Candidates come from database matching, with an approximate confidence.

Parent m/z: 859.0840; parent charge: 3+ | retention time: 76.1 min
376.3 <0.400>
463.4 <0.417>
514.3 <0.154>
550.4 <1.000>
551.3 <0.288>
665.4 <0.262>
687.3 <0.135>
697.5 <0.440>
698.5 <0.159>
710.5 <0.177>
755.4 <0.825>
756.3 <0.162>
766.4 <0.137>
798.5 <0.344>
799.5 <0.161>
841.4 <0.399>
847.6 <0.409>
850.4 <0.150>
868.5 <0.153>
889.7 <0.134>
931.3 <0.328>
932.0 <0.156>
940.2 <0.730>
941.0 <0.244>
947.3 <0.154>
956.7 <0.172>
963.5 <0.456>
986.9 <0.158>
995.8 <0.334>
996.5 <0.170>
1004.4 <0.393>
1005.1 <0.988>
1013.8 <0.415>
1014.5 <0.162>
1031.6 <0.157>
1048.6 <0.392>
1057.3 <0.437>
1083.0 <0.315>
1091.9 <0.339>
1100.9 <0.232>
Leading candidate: HGDEIITSTTSNYETQTFSSK(+229.16) (90%)
Modified residues: a TMT 6/10/11-plex tag on K21
Formula: C107[13C]4H172N27[15N]O42
Theoretical neutral mass: 2574.2288 Da
Precursor error: +0.5 ppm
Bond coverage: 9 of 20
Source protein: Pre-mRNA-processing-splicing factor 8 (PRPF8, Q6P2Q9)
Position in protein: 2050-2070
Observed mass: 2574.230 Da
Peak labels: {"376.3": "y1", "463.4": "y2", "514.3": "y7++", "550.4": "y3", "551.3": "y3 M+1", "665.4": "b6", "697.5": "y4", "698.5": "y4 M+1", "710.5": "b13++", "766.4": "b7", "798.5": "y5", "799.5": "y5 M+1", "889.7": "b16++", "940.2": "b17++", "1013.8": "b18++", "1057.3": "b19++", "1100.9": "b20++"}

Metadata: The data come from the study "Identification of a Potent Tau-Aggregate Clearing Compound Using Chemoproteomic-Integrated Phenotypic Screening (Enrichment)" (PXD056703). Taxonomy: Homo sapiens. Sample conditions: strain: SH-SY5Y; material: cell lysate; extract: streptavidin enrichment of probe-labelled proteins. Digestion was done with trypsin. The peptide ions were fragmented by CID; the mass spectrometer was Orbitrap Fusion Lumos. The fragment scans are low resolution (about ±0.5 m/z).